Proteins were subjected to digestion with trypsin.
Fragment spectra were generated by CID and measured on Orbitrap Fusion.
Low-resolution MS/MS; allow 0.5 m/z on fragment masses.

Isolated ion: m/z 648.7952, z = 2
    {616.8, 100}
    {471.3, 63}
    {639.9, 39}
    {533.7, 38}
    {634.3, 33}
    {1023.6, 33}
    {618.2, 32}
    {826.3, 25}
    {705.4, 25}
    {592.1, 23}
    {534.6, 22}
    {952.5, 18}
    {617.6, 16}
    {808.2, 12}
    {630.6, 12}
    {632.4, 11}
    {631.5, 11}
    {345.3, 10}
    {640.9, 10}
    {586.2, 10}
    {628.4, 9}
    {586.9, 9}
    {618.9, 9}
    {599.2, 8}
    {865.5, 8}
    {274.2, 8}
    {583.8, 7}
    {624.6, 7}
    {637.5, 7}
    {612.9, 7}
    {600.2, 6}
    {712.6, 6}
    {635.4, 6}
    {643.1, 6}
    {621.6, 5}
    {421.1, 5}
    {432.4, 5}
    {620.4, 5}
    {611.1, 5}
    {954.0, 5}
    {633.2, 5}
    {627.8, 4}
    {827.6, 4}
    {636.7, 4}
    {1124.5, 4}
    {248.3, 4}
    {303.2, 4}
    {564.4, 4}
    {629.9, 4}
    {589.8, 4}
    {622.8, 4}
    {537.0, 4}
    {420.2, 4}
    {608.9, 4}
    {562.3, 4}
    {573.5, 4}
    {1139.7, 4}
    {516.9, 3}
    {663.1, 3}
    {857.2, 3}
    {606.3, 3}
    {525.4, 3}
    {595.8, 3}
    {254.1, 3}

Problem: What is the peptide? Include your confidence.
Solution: IC[+57.0215]ASC[+57.0215]AYPQAR
Certainty: high, 99%

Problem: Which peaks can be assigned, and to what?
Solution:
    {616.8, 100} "?"
    {471.3, 63} "y4"
    {639.9, 39} "parent-H2O^2"
    {533.7, 38} "?"
    {634.3, 33} "y5"
    {1023.6, 33} "y9"
    {618.2, 32} "?"
    {826.3, 25} "b7"
    {705.4, 25} "y6"
    {592.1, 23} "b5"
    {534.6, 22} "?"
    {952.5, 18} "y8"
    {617.6, 16} "?"
    {808.2, 12} "b7-H2O"
    {630.6, 12} "?"
    {632.4, 11} "?"
    {631.5, 11} "?"
    {345.3, 10} "b3"
    {640.9, 10} "?"
    {586.2, 10} "?"
    {628.4, 9} "?"
    {586.9, 9} "?"
    {618.9, 9} "?"
    {599.2, 8} "?"
    {865.5, 8} "y7"
    {274.2, 8} "b2"
    {583.8, 7} "?"
    {624.6, 7} "?"
    {637.5, 7} "?"
    {612.9, 7} "?"
    {600.2, 6} "?"
    {712.6, 6} "?"
    {635.4, 6} "y5+i"
    {643.1, 6} "?"
    {621.6, 5} "?"
    {421.1, 5} "?"
    {432.4, 5} "b4"
    {620.4, 5} "?"
    {611.1, 5} "?"
    {954.0, 5} "?"
    {633.2, 5} "?"
    {627.8, 4} "?"
    {827.6, 4} "?"
    {636.7, 4} "?"
    {1124.5, 4} "?"
    {248.3, 4} "?"
    {303.2, 4} "?"
    {564.4, 4} "?"
    {629.9, 4} "?"
    {589.8, 4} "?"
    {622.8, 4} "?"
    {537.0, 4} "?"
    {420.2, 4} "?"
    {608.9, 4} "?"
    {562.3, 4} "?"
    {573.5, 4} "?"
    {1139.7, 4} "?"
    {516.9, 3} "?"
    {663.1, 3} "?"
    {857.2, 3} "?"
    {606.3, 3} "?"
    {525.4, 3} "?"
    {595.8, 3} "?"
    {254.1, 3} "?"

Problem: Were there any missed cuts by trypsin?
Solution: Count: 0.

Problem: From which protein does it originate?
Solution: Ribosomal protein L37 (PAPYR_5387, A0ABQ8UJ75), residues 33 to 43.